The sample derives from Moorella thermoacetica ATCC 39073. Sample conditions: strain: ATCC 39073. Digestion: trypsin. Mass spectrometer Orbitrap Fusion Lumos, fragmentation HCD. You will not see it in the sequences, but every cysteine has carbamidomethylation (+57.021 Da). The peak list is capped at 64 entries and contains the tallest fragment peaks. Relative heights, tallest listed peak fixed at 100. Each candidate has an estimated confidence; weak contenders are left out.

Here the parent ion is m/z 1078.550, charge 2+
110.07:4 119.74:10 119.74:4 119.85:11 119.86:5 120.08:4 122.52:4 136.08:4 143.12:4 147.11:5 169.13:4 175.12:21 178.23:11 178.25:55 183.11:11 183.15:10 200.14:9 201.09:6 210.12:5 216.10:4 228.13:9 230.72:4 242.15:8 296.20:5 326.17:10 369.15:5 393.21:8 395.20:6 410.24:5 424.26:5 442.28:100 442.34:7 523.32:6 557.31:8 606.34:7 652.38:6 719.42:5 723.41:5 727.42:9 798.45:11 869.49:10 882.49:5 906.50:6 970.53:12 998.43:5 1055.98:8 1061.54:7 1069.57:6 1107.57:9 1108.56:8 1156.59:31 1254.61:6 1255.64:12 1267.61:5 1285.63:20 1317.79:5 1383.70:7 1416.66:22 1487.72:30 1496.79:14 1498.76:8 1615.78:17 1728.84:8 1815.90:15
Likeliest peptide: QVLSLQAMEGETAAAVDPVAR
Match confidence: 90%
Modified residues: none
Elemental formula: C91H154N26O32S
Matched intensity: 53%
Backbone bonds with an ion: 15 of 20
Protein: RNA polymerase sigma factor SigI (sigI, Q2RHT9)
Observed mass: 2155.085 Da
Stretches of unproven order: Q1-V2, G10-E11, A15-V16, P18-A20
Assignments: y1 at 175.12 | a2 at 200.14 | b2-H2O at 210.12 | b2 at 228.13 | internal-LQ at 242.15 | b4-H2O at 410.24 | y4 at 442.28 | b5-H2O at 523.32 | y5 at 557.31 | b6-NH3 at 652.38 | b7-NH3 at 723.41 | y7 at 727.42 | y8 at 798.45 | y9 at 869.49 | y10 at 970.53 | y12 at 1156.59 | y13-H2O at 1267.61 | y13 at 1285.63 | y14 at 1416.66 | y15 at 1487.72 | y16 at 1615.78 | y17 at 1728.84 | y18 at 1815.90